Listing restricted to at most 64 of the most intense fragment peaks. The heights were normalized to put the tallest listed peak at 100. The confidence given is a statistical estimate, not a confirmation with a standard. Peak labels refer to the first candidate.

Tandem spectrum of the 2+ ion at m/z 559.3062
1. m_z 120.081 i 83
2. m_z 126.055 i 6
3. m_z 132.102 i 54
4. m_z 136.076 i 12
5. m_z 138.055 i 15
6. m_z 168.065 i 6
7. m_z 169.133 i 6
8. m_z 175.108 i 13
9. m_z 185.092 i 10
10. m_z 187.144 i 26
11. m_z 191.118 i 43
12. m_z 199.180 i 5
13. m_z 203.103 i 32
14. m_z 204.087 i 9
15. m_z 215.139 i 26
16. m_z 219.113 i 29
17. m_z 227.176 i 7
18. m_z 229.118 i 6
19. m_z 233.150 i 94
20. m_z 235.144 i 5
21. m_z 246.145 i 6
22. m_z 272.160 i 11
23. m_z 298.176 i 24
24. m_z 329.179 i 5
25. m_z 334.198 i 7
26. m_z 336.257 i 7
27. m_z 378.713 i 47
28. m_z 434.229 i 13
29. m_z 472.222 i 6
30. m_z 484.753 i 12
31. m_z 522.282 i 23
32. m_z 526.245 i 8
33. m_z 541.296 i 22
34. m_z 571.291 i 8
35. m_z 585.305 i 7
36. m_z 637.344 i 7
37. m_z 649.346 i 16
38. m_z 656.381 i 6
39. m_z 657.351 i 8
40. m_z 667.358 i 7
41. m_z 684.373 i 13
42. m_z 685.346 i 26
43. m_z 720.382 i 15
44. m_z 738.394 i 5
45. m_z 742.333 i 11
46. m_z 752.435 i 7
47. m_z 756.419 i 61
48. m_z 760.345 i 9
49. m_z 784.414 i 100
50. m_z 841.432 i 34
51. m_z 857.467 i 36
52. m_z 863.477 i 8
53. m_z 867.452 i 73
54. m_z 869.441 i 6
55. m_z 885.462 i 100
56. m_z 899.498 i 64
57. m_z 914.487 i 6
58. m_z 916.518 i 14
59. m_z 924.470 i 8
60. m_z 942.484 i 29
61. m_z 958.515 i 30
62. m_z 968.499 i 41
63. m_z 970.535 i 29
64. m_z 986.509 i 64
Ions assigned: 120.081 = immonium F | 132.102 = y1 | 136.076 = immonium Y | 175.108 = internal TT-28 | 185.092 = internal TT-18 | 191.118 = a2 | 203.103 = internal TT | 215.139 = y2-18 | 219.113 = b2 | 233.150 = y2 | 334.198 = y3 | 434.229 = b7-18^2+ | 484.753 = b8-18^2+ | 522.282 = b4 | 657.351 = a5 | 685.346 = b5 | 752.435 = y6 | 756.419 = a6 | 784.414 = b6 | 857.467 = a7 | 867.452 = b7-18 | 885.462 = b7 | 899.498 = y7 | 958.515 = a8 | 968.499 = b8-18 | 970.535 = y8 | 986.509 = b8
Peptide: FAFRYVTTI
Confidence in the match: near certain, 99%
Mods: none
Chemical formula: C55H80N12O13
Calculated mass: 1116.5968 Da
Precursor mass error: +1.0 ppm
Share of listed intensity explained: 71%
Bond coverage: 8 of 8
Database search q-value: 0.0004
Precursor neutral mass: 1116.598 Da
Order not shown by the fragments: none

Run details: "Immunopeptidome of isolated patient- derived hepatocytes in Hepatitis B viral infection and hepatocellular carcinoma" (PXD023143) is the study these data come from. Organism: Homo sapiens. Sample details: extract: HLA-I bound peptides (immunoprecipitation). No enzymatic digestion preceded the measurement of these peptides. Instrument: Orbitrap Fusion Lumos (fragmentation by HCD).